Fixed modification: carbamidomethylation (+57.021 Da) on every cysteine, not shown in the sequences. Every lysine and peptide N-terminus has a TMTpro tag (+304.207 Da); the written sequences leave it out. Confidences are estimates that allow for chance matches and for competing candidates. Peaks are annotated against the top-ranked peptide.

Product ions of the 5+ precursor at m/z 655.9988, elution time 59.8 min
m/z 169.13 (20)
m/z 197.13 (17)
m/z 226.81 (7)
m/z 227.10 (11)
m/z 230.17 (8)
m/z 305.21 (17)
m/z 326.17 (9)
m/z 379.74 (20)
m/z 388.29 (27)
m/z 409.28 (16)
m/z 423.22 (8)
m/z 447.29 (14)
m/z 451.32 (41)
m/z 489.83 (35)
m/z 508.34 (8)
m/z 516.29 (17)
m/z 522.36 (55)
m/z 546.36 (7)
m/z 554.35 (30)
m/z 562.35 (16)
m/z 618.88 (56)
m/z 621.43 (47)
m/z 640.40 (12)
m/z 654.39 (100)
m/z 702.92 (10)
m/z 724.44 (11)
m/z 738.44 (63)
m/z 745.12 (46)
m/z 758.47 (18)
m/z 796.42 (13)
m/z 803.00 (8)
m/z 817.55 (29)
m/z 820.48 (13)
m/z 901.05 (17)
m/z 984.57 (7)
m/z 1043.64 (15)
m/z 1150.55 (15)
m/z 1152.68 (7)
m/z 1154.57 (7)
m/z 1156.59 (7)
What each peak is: {"int(PV-CO)": 169.13, "int(PV)": 197.13, "int(PE)": 227.10, "tag ion": 305.21, "int(PVE)": 326.17, "y5++": 409.28, "int(PEPV)": 423.22, "b2+": 447.29, "y1+": 451.32, "b4++": 489.83, "y2+": 522.36, "b3+": 546.36, "b5++": 554.35, "int(KE)": 562.35, "b6++": 618.88, "y3+": 621.43, "b7++": 654.39, "b8++": 702.92, "b9++": 738.44, "b13+++": 745.12, "int(PVEK)": 758.47, "y9++": 803.00, "y5+": 817.55, "b15+++": 820.48, "y11++": 901.05, "int(PVEKPE)": 984.57, "y7+": 1043.64}
Peptide call: AAVKEEAPAPVEKPEPVVAK
How sure: very strong
PTMs: only the fixed ones
Elemental formula: C125[13C]28H255N27[15N]8O41
Calculated monoisotopic mass: 3274.9647 Da
Backbone bonds with an ion: 14 of 19
Species: Bdellovibrio bacteriovorus
Neutral mass: 3274.958 Da
Stretches of unproven order: A1-A2, P10-V11, E12-K13, P14-E15, P16-V17

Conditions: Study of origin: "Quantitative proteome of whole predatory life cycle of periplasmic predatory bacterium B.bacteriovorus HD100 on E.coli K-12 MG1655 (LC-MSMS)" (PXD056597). Taxon: Bdellovibrio bacteriovorus HD100. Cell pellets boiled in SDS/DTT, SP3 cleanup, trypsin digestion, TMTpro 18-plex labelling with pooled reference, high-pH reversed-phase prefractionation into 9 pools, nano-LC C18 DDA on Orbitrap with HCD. Sample details: strain: HD100 and K-12 MG1655; material: cell pellet; genotype: wild type; medium: Ca/HEPES buffer. Protease for the digest: trypsin. Mass spectrometer: Orbitrap Fusion Lumos.